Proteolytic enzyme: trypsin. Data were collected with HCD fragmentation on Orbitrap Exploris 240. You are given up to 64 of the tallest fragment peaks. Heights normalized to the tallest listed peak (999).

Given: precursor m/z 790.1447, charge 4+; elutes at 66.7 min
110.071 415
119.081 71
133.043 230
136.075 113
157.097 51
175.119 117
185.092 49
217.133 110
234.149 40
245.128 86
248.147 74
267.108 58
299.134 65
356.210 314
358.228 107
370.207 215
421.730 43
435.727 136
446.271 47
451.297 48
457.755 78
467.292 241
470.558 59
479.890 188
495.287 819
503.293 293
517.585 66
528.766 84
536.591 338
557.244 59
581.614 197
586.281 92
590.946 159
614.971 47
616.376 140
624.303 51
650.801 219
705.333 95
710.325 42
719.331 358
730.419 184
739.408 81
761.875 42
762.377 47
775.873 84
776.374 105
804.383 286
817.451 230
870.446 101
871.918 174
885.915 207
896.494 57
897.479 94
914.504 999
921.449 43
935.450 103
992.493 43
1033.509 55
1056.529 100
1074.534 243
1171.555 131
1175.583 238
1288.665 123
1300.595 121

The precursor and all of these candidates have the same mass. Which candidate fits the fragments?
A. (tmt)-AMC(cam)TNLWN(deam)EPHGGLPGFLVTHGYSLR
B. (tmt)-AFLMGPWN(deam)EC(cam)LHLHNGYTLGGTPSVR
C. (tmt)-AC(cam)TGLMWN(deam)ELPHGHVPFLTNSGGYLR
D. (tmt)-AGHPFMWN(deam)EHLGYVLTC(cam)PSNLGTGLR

(tmt)-AGHPFMWN(deam)EHLGYVLTC(cam)PSNLGTGLR, listed as D. b and y ion matches: 2 for A, 1 for B, 1 for C and 33 for D.

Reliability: 99%
Interpreted peaks:
H immonium: 110.071
C(cam) immonium: 133.043
Y immonium: 136.075
PS-CO internal: 157.097
y1+: 175.119
PS internal: 185.092
PF-CO internal: 217.133
PF internal: 245.128
b3++: 248.147
EH internal: 267.108
PSN internal: 299.134
b2+: 358.228
b5++: 370.207
b6++: 435.727
y4+: 446.271
y9++: 457.755
a3+: 467.292
b10+++: 479.890
b3+: 495.287
y5+: 503.293
b11+++: 517.585
b7++: 528.766
b12+++: 536.591
b8++: 586.281
b13+++: 590.946
y6+: 616.376
b9++: 650.801
b10-H2O++: 710.325
b10++: 719.331
y7+: 730.419
b5+: 739.408
b11++: 775.873
b11++ isotope: 776.374
b12++: 804.383
y8+: 817.451
b6+: 870.446
b13++: 885.915
y9-H2O+: 896.494
y9-NH3+: 897.479
y9+: 914.504
b14++: 935.450
b16-H2O++: 1033.509
b7+: 1056.529
y10+: 1074.534
b8+: 1171.555
y11+: 1175.583
y12+: 1288.665
b9+: 1300.595